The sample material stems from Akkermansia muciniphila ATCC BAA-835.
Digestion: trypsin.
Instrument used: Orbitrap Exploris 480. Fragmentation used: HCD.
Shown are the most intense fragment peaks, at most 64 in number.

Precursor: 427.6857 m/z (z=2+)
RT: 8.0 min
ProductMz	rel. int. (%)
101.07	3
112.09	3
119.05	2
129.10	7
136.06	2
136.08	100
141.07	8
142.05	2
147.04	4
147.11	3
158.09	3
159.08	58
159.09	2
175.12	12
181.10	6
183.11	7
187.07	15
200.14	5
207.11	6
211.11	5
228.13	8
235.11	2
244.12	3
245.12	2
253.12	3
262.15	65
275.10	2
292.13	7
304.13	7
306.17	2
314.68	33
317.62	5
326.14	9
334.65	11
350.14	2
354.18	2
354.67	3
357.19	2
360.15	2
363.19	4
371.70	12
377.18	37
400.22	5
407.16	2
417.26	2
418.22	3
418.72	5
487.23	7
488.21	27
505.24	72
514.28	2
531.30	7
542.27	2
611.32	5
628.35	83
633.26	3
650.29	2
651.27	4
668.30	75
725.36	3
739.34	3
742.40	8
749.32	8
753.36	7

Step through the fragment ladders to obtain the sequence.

The neutral mass calculated from the precursor m/z 427.6857 and charge 2+ is 853.357 Da.

Stepping through the y ions from the C-terminus, beginning from water plus a proton (19.018):
y1 175.12: +156.10 = R
y2 262.15: +87.03 = S
y3 377.18: +115.03 = D
y4 505.24: +128.06 = Q
y5 668.30: +163.06 = Y
y6 739.34: +71.04 = A
Remaining mass between the last y ion and MH+: 115.02 = D

b-ion series, N-terminus onward, starting at 1.007 (a proton):
b? 187.07: +186.06 = a mass that would fit W, or A + D, or E + G
b? 350.14: +163.07 = Y

We match the spectrum to DAYQDSR, calculated mass 853.357 Da.

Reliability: 0.99
Peaks accounted for:
101.07: imm Q
112.09: imm R-17
136.08: imm Y
158.09: y1-17
159.08: a2
175.12: y1
187.07: b2
207.11: int. AY-28
235.11: int. AY
244.12: y4-18^2+
245.12: y2-17
253.12: y4^2+
262.15: y2
292.13: int. YQ
326.14: y5-17^2+
334.65: y5^2+
350.14: b3
360.15: y3-17
377.18: y3
407.16: int. YQD
487.23: y4-18
488.21: y4-17
505.24: y4
650.29: y5-18
651.27: y5-17
668.30: y5
739.34: y6